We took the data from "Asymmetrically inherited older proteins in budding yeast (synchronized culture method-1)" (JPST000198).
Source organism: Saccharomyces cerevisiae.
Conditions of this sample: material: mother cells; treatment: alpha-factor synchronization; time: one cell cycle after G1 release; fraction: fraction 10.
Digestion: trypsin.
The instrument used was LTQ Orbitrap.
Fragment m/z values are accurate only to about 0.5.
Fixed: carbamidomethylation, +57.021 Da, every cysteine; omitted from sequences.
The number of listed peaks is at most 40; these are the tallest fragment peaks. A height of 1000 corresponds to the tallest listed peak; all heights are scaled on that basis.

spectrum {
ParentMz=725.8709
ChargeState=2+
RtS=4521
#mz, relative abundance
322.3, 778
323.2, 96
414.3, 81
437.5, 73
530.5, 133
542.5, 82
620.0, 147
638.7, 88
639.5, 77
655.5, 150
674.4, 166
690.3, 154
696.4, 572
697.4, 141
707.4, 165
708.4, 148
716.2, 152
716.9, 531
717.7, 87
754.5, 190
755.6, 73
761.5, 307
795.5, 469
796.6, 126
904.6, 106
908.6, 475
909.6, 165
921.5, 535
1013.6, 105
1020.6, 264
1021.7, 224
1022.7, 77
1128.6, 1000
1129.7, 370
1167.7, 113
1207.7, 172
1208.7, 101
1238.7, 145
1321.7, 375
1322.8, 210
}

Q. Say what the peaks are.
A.
414.3	b4-NH3
530.5	b5
620.0	y11^2+
674.4	y6
690.3	b6
716.9	precursor-H2O^2+
761.5	y7
921.5	y8
1020.6	y9
1167.7	y10
1238.7	y11

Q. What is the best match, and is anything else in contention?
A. IVAFVCSPISDSR - 0.99

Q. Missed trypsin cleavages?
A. No.